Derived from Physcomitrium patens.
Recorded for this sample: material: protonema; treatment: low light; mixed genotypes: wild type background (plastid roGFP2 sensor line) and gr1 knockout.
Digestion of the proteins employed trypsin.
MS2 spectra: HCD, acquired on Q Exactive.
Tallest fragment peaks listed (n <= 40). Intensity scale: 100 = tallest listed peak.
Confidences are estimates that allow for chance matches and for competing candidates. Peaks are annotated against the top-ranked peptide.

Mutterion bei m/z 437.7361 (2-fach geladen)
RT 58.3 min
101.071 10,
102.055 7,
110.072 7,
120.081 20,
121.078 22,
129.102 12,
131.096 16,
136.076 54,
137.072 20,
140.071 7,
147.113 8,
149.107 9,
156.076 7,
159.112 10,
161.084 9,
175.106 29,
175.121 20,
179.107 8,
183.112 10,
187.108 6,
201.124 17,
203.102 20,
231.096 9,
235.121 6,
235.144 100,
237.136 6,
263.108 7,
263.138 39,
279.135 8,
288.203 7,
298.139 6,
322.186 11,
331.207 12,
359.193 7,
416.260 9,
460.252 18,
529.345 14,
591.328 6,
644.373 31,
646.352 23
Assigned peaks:
* 175.121 = y1
* 416.260 = y3
* 529.345 = y4
* 644.373 = y5
* 231.096 = b2
* 203.102 = a2
* 101.071 = immonium Q
* 102.055 = immonium E
Best match: TEDLIQR (80%); alternatively TEVELQR (15%)
The evidence is split between these peptides.
Precursor neutral mass: 873.458 Da